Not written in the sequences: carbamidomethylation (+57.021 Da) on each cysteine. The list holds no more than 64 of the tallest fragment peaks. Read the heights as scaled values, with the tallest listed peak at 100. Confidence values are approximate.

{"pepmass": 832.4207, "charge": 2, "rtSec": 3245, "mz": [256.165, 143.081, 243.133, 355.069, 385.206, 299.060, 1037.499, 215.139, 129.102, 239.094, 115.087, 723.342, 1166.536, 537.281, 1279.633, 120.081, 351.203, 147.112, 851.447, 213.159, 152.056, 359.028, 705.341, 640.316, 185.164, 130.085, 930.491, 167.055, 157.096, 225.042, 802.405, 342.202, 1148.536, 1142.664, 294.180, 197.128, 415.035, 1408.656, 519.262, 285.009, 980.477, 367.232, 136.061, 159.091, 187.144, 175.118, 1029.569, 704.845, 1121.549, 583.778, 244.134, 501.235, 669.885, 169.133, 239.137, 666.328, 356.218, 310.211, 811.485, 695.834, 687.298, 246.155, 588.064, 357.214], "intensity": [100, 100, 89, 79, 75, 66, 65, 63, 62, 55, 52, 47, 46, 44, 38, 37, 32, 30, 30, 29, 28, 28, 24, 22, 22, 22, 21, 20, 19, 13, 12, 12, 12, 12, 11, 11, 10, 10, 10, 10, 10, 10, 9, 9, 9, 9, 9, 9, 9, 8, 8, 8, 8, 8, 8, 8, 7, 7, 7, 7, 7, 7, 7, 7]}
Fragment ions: y1 +K (147.112), y2 +F (294.180), y3 +G (351.203), y4 +W (537.281), y5 +E (666.328), y6 +G (723.342), y7 +K (851.447), y8 +E (980.477), y9 +G (1037.499), y9++ (519.262), y10 +E (1166.536), y10++ (583.778), y11 +L (1279.633), y11++ (640.316), y12 +E (1408.656), y12++ (704.845), b1 +(carb)-V (143.081), b2 +L (256.165), b3 +E (385.206), y1-H2O (129.102), y1-NH3 (130.085), y6-H2O (705.341), y10-H2O (1148.536), y12-H2O++ (695.834), a1 (115.087), a3 (357.214), internal LE-CO (215.139), internal LE (243.133), internal LEL (356.218), Imm-F (120.081), Imm-W (159.091)
Sequence: (carb)-VLELEGEKGEWGFK (near certain, 99%)
Molecular formula: C76H114N18O24 | Error: +0.9 ppm | Explained intensity: 65% | Bond coverage: 13 of 13 | Protein match: COP9 signalosome complex subunit 2 (COPS2, P61201)

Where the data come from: Material from Homo sapiens was analysed. Recorded for this sample: material: lung tissue; clinical group: lung squamous cell carcinoma tumor; method: label-free LC-MS/MS, Q Exactive, basic reversed-phase fractionation; fraction: bRPLC fraction 05. Protease used: trypsin. Note that fragmentation was by HCD.